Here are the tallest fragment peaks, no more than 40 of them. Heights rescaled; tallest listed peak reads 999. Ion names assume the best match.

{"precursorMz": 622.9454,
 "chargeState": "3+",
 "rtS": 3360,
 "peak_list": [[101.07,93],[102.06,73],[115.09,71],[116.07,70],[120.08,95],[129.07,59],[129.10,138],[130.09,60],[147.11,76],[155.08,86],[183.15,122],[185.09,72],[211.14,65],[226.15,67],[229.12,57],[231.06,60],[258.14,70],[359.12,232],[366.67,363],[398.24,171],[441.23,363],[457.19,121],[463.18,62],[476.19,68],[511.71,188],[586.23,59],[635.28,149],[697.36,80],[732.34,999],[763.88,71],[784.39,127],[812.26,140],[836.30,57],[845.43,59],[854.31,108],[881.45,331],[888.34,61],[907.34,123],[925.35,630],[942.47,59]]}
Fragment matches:
ion	m/z
y1 +K	147.11
y5	635.28
y6 +P	732.34
y6^2	366.67
y7 +L	845.43
y8 +P	942.47
b2 +LD	229.12
b7	854.31
b8 +A	925.35
b8^2	463.18
b9^2 +P	511.71
y1-H2O	129.10
y1-NH3	130.09
y2-H2O	258.14
b7-H2O	836.30
b8-H2O	907.34
internal PL-CO	183.15
internal PL	211.14
internal DD	231.06
internal PTEE	457.19
internal PTEEE	586.23
E immonium	102.06
Interpretation: LDDEHEDAPLPTEEEK
Assignment confidence: 0.90
Other contenders: none in contention
Chemical formula: C78H119N19O34 | Calculated mass: 1865.8167 Da | Share of listed intensity explained: 62% | Bonds covered: 7 of 15 | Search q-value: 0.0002 | Neutral mass: 1865.814 Da | Termini: one end was not made by the enzyme | Stretches of unproven order: L1-D2, D3-D7, T12-E15

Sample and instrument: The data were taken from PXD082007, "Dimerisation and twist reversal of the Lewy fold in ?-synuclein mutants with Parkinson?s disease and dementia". The origin of the sample is Homo sapiens. Sarkosyl-insoluble pellets dissolved in hexafluoroisopropanol, dried, reduced/alkylated in urea, digested with Lys-C then trypsin, desalted on C18/Poros R3 stage tips; label-free LC-MS/MS on Q Exactive Plus Orbitrap. Sample details: material: brain; extract: sarkosyl-insoluble fraction; method: label-free LC-MS/MS, Q Exactive Plus. Digestion of the proteins employed trypsin. These are HCD spectra.